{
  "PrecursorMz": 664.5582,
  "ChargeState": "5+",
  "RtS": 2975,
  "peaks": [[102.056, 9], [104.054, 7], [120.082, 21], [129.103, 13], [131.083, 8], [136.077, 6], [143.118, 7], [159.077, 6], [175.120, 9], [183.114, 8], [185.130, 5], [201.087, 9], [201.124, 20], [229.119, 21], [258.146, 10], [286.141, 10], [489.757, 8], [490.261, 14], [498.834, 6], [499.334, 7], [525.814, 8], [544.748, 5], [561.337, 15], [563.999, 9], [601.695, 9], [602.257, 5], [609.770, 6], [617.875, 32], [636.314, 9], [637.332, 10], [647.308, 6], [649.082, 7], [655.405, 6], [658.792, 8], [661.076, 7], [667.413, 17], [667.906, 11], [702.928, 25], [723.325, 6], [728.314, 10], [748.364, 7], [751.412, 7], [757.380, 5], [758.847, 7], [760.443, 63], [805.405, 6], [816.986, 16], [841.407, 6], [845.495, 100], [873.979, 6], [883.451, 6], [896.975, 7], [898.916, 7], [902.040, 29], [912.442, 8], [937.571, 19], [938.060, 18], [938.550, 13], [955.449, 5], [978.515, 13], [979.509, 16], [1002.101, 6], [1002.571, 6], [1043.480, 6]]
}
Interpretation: LDSADNRLMDNAEALGLDAVLAHIEVLRQR
How sure: 90%
Molecular formula: C140H236N44O47S
Monoisotopic mass: 3317.7150 Da
Precursor mass error: +11.9 ppm
Explained intensity: 56%
Cleavages seen: 13 of 29
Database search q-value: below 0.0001
Species: Nitratidesulfovibrio vulgaris
Neutral mass: 3317.755 Da
Fragment annotation:
845.495: y15++
760.443: y13++
617.875: y10++
902.040: y16++
702.928: y12++
229.119: b2+
201.124: a2+
667.413: y11++
816.986: y14++
561.337: y9++
286.141: int(GLD)
601.695: y16+++
102.056: immonium E
201.087: int(AE)
175.120: y1+
563.999: y15+++
131.083: int(SA-CO)
525.814: y8++
104.054: immonium M
758.847: b14++
159.077: int(SA)
883.451: b25+++
723.325: b13++
185.130: int(AL)

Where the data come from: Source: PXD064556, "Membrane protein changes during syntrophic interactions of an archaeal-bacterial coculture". The study's record names Nitratidesulfovibrio vulgaris str. Hildenborough and Methanococcus maripaludis S2. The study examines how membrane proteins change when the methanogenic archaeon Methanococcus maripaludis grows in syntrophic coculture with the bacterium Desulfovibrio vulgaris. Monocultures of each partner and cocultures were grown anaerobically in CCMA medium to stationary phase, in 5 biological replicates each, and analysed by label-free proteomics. Experimental condition: material: whole cells; medium: CCMA medium, anaerobic, 37 °C; time: stationary phase. Enzyme: trypsin. Acquisition details: instrument Orbitrap Exploris 480, fragmentation HCD.